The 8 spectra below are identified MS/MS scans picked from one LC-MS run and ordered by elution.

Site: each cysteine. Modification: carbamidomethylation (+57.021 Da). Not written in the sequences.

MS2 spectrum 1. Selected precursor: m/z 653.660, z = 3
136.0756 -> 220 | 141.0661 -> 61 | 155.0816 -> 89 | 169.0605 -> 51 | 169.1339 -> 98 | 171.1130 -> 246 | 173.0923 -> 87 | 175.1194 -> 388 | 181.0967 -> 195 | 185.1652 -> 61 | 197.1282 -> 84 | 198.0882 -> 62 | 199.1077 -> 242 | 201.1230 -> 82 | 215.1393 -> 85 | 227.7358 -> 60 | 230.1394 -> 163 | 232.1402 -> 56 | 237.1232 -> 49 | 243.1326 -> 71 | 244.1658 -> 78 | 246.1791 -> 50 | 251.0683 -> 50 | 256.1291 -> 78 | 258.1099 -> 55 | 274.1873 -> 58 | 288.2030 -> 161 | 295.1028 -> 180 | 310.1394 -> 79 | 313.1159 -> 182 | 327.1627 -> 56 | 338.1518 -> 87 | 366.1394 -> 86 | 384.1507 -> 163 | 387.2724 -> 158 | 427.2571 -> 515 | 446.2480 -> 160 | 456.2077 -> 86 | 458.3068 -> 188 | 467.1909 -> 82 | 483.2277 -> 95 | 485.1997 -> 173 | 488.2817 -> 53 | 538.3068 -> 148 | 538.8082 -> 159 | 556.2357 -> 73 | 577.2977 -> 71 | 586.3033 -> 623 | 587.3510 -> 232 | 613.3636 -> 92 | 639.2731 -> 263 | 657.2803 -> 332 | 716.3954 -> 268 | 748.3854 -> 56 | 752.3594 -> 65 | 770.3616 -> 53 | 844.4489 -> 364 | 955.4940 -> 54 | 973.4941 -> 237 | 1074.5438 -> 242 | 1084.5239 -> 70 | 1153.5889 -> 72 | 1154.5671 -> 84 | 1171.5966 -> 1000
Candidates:
1. EGGSATATIPTEQEEAVLR (0.99)
Peak identities:
1171.60: y10
586.30: y10++
175.12: y1
844.45: y7
657.28: b8-H2O
716.40: y6
171.11: internal AV
199.11: internal PT
1074.54: y9
973.49: y8
587.35: y5
181.10: internal PT-H2O
458.31: y4
313.12: b4-H2O
485.20: b6-H2O
384.15: b5-H2O
288.20: y2
387.27: y3
155.08: internal AT-H2O
173.09: internal AT
456.21: internal PTEQ
215.14: internal TI
197.13: internal TI-H2O
1154.57: y10-NH3
556.24: b7-H2O
1153.59: y10-H2O
577.30: y10-H2O++
258.11: internal EQ
955.49: y8-H2O
770.36: b9-H2O
169.06: b2-H2O

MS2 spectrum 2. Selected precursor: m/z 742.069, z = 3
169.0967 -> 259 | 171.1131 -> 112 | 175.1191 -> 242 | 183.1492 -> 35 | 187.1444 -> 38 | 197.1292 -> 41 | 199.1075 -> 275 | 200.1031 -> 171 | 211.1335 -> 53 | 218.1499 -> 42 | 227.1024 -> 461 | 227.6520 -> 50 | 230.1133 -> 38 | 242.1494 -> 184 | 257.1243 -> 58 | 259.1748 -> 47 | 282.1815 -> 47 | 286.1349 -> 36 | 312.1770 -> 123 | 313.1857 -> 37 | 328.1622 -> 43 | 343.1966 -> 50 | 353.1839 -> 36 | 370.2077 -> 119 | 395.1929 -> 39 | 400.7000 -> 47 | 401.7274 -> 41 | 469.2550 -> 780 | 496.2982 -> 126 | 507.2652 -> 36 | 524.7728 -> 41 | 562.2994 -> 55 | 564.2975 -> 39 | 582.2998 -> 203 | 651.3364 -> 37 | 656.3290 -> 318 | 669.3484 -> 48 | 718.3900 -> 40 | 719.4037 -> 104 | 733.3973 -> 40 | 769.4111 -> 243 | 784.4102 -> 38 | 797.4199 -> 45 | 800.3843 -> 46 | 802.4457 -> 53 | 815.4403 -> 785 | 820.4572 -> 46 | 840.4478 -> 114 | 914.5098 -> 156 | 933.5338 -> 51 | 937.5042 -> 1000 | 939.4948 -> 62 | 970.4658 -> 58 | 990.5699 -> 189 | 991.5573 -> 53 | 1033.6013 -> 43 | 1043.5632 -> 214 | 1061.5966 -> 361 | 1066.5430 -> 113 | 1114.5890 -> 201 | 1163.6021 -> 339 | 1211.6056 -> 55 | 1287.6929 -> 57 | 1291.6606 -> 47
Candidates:
1. KYVQTVTLGAPEPAICALHR (0.99)
Peak identities:
937.50: y8
469.26: y8++
227.10: internal PE
1061.60: b10
1163.60: y10
656.33: y5
199.11: internal PE-CO
169.10: internal AP
769.41: y6
175.12: y1
582.30: y10++
990.57: b9
242.15: internal LGA
496.30: y4
312.18: y2
840.45: y7
1066.54: y9
171.11: internal LG
719.40: b6
1287.69: b12
802.45: b7-H2O
933.53: b8
343.20: internal TLGA
282.18: internal PAI
1291.66: y12
820.46: b7
1033.60: a10
524.77: y9-H2O++
401.73: b7-H2O++
395.19: internal APEP
230.11: internal QT

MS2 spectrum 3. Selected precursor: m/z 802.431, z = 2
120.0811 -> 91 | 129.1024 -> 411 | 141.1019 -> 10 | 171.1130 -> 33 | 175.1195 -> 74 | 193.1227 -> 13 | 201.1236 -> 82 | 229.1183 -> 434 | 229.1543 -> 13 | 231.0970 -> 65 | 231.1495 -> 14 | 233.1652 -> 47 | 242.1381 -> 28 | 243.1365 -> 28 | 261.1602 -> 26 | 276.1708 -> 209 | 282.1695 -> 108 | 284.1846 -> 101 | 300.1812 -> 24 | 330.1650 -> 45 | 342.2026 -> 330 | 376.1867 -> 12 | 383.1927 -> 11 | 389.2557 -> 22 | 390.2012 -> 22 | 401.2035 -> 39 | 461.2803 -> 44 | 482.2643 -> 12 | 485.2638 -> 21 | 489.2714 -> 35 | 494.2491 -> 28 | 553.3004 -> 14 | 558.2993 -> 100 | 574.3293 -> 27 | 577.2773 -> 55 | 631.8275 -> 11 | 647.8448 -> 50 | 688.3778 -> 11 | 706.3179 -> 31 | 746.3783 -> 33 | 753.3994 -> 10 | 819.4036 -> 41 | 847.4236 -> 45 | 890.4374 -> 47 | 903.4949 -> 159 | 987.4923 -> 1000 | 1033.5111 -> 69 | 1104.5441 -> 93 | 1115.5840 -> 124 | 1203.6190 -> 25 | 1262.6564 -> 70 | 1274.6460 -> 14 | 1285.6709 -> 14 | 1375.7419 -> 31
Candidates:
1. VELFKPALEAAMER (0.99)
Peak identities:
987.49: y9
229.12: b2
342.20: b3
276.17: internal FK
1115.58: y10
558.30: y10++
120.08: F immonium
201.12: a2
175.12: y1
1262.66: y11
577.28: y5
890.44: y8
233.17: internal LF-CO
819.40: y7
401.20: y7-H2O++
489.27: b4
1375.74: y12
706.32: y6
494.25: y9++
261.16: internal LF
390.20: internal ELF
389.26: internal LFK
553.30: internal PALEAA
482.26: internal PALEA
688.38: y12++
631.83: y11++

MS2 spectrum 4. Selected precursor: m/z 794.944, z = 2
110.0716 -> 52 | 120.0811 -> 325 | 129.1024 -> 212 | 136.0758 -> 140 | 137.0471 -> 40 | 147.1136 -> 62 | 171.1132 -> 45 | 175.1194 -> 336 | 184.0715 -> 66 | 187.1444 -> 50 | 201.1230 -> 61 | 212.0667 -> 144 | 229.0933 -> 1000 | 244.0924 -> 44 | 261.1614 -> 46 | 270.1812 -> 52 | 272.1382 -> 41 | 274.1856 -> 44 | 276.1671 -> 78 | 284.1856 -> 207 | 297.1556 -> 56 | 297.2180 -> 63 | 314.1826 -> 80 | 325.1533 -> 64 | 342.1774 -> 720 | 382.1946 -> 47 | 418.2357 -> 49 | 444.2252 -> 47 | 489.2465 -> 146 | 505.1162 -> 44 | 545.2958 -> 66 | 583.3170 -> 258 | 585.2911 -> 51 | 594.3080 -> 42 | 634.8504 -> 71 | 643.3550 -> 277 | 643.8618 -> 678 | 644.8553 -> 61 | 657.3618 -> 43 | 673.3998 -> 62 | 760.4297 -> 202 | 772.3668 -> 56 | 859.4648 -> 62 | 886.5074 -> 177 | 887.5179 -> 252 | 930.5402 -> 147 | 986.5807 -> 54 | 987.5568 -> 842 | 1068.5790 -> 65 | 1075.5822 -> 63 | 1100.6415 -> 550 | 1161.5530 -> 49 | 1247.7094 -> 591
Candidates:
1. NNIFIGGLSSQALVR (0.99)
Peak identities:
229.09: b2
987.56: y10
342.18: b3
1247.71: y12
1100.64: y11
175.12: y1
120.08: F immonium
760.43: y7
930.54: y9
489.25: b4
212.07: b2-NH3
314.18: a3
325.15: b3-NH3
673.40: y6
201.12: internal LS
261.16: internal IF
171.11: internal IG
274.19: y2

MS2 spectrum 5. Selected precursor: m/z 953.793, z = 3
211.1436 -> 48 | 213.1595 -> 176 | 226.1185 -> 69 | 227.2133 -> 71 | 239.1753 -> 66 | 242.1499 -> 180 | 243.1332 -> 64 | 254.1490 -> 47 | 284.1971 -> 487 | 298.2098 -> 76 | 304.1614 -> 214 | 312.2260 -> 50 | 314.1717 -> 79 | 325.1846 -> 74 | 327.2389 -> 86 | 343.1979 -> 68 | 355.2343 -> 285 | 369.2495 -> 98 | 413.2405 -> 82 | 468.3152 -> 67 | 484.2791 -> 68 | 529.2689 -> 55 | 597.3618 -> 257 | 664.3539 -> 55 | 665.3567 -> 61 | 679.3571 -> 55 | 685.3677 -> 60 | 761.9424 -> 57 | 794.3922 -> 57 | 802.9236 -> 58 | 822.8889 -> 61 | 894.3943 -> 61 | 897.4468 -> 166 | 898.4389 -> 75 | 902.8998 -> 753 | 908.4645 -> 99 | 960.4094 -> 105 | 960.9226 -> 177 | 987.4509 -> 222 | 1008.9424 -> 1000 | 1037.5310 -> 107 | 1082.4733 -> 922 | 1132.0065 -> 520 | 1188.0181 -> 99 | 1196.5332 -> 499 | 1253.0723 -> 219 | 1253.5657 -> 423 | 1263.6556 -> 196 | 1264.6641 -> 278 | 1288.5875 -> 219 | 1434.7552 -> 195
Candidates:
1. LAVALEVFPDCPTLECTPQREEER (0.90)
Peak identities:
1008.94: y16++
1082.47: y17++
902.90: y14++
1132.01: y18++
1196.53: y19++
284.20: b3
1253.57: y20++ iso1
355.23: b4
597.36: b6
1253.07: y20++
1288.59: y21++
304.16: y2
242.15: internal AVA
960.41: y15++
1188.02: y19-NH3++
327.24: a4
413.24: internal VALE
314.17: internal ALE
226.12: internal PQ
468.32: b5
243.13: internal LE
894.39: y14-NH3++
822.89: y13++

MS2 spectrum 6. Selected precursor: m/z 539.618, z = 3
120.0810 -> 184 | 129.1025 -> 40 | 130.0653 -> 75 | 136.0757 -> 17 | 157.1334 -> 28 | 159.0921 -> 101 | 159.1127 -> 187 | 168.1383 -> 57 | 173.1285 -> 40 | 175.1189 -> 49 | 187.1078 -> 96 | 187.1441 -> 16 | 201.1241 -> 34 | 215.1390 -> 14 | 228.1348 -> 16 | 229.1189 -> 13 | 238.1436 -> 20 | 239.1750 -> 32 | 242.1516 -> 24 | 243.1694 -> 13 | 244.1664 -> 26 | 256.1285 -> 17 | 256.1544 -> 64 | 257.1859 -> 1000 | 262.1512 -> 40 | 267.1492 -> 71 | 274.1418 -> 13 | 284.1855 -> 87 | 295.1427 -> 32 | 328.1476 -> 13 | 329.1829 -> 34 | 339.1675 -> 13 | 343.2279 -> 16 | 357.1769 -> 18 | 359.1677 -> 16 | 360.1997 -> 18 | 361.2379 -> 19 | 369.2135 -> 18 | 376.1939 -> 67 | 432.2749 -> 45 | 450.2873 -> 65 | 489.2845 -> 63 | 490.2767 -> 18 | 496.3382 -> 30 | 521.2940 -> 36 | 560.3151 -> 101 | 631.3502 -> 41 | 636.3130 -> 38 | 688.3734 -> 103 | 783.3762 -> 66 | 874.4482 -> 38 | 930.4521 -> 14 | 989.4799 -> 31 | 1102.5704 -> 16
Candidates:
1. SVSLQLDWGAAINSR (0.99)
Peak identities:
159.11: a2
688.37: y7
560.32: y5
159.09: W immonium
187.11: b2
376.19: y3
175.12: y1
631.35: y6
262.15: y2
874.45: y8
329.18: internal SLQ
989.48: y9
357.18: internal QLD
369.21: b4-H2O
256.13: b3-H2O
359.17: y3-NH3
1102.57: y10
274.14: b3

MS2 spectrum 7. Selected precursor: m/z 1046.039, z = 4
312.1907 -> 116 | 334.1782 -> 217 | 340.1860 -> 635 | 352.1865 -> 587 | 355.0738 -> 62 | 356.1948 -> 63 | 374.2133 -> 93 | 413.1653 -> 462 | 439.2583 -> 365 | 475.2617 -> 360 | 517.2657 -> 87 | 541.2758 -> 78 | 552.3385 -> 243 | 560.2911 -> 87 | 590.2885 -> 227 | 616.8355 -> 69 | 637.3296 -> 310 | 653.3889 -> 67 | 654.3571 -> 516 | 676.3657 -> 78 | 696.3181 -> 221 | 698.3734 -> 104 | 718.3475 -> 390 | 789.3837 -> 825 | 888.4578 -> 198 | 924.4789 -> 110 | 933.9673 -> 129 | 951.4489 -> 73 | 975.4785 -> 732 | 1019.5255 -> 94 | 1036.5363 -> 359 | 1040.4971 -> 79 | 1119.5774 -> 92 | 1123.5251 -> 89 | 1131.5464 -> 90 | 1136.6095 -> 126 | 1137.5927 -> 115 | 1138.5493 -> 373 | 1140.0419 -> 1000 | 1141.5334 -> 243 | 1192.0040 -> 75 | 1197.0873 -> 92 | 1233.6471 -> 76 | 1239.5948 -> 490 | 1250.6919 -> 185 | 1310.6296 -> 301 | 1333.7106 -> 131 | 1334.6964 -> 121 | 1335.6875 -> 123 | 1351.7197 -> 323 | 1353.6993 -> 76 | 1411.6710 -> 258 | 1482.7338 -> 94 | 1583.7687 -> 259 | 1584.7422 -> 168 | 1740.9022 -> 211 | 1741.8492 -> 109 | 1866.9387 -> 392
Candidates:
1. INLQNAPEGVTLTPEIVLPEGEPSVTATATYSVAQDTQAR (0.99)
Peak identities:
1140.04: y22++
789.38: y7
975.48: y9
340.19: internal PEI
654.36: b6
1239.59: y11
413.17: internal PEGE
1866.94: y18
718.35: y6
1138.55: y10
439.26: internal PEIV
475.26: y4
1036.54: b10
1351.72: b13
637.33: b6-NH3
1310.63: y12
1583.77: y15
1411.67: y13
552.34: internal PEIVL
590.29: y5
888.46: y8
1250.69: b12
1333.71: b13-H2O
933.97: y18++
1334.70: b13-NH3
312.19: internal LTP
1137.59: b11
1019.53: b10-NH3
1482.73: y14
374.21: y3
1119.58: b11-H2O
1131.55: y22-NH3++
1233.65: b12-NH3
356.19: internal NLQ

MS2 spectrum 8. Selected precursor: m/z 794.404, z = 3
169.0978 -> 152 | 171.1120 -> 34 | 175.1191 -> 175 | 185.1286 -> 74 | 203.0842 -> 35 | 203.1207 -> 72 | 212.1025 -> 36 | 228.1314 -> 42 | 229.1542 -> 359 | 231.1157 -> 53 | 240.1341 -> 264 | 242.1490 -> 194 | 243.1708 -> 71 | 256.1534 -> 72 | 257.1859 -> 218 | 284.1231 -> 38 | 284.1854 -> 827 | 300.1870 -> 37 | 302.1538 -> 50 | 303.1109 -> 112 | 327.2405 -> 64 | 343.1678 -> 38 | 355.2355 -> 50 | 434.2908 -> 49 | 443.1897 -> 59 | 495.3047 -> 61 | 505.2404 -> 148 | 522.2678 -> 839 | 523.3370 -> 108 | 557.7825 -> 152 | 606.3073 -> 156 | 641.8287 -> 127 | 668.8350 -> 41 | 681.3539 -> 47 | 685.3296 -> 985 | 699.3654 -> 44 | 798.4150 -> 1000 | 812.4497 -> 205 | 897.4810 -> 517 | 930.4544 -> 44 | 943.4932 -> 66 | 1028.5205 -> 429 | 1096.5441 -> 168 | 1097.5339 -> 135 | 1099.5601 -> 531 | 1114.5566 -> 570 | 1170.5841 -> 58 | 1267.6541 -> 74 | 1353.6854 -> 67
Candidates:
1. ALGLGTDAIMGNPAAMVLYPSYR (0.99)
Peak identities:
798.42: y6
685.33: y5
522.27: y4
1114.56: b12
1099.56: y9
897.48: y7
1028.52: y8
240.13: internal PAA
812.45: b9
242.15: b3
175.12: y1
1096.54: b12-H2O
169.10: internal PA
505.24: y4-NH3
1097.53: b12-NH3
303.11: internal MGN
185.13: b2
1267.65: y11
203.12: internal MV-CO
1353.69: b15
943.49: b10
327.24: a4
1170.58: y10
231.12: internal MV
355.24: b4
302.15: internal IMG
681.35: b8-H2O
699.37: b8
343.17: y5++
212.10: internal NP
203.08: internal AM
171.11: internal LG

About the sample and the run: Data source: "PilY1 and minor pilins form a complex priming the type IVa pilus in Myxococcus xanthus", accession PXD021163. organism=Myxococcus xanthus DK 1622. Sample details: strain: DK1622 derivative. The peptides result from digestion with trypsin. The mass spectrometer was Q Exactive.